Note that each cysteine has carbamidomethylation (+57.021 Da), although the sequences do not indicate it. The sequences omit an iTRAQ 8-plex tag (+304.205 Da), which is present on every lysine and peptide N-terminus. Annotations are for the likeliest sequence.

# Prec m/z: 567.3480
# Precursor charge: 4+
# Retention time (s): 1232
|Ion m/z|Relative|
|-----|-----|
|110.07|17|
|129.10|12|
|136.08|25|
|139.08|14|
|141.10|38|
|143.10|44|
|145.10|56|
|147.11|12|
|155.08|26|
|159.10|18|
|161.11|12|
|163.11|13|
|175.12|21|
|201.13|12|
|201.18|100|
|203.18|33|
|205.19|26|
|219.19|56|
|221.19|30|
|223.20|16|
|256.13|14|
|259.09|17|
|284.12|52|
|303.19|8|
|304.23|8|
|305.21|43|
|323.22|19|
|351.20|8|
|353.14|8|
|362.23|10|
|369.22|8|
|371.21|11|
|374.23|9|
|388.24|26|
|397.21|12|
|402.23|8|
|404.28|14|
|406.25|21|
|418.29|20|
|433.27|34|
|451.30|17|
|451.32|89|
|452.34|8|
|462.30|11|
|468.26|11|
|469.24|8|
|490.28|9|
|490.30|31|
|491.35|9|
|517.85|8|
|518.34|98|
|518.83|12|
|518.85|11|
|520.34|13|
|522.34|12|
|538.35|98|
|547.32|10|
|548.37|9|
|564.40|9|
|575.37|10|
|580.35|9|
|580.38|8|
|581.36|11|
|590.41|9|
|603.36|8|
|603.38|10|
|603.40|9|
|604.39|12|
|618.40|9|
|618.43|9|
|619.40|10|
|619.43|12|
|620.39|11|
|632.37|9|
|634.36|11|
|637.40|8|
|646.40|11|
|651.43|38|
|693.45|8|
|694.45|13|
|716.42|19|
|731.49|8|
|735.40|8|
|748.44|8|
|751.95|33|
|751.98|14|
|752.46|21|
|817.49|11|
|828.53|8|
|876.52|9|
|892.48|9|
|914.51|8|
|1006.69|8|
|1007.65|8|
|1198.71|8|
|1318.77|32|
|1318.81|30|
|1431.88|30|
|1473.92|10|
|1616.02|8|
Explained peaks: 538.35: y2 | 518.34: b4++ | 451.32: y1 | 284.12: internal-PGE | 305.21: whole tag | 651.43: y3 | 433.27: b1 | 751.95: b9++ | 490.30: b2 | 1318.81: b7 | 1431.88: b8 | 418.29: y5++ | 716.42: internal-KPGE | 520.34: y2-H2O | 462.30: a2 | 603.38: b3 | 575.37: a3 | 1616.02: b10
Suggested sequence: QGLKPGELAIISK
Confidence: near certain
Not ruled out: none
Mods: only the fixed ones; Chemical formula: C82[13C]21H180N25[15N]3O27; Calculated monoisotopic mass: 2265.4188 Da; Mass error: -24.6 ppm; Share of listed intensity explained: 35%; Precursor neutral mass: 2265.363 Da; Residues whose order the peaks leave open: P5-E7

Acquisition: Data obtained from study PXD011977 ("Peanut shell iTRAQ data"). Taxonomy: Arachis hypogaea. Recorded for this sample: run type: fraction series; material: shell; extract: high-pH reversed-phase peptide fraction; itraq channels: mixed treatment conditions. enzyme=trypsin. Measurements were performed with TripleTOF 5600 as the instrument.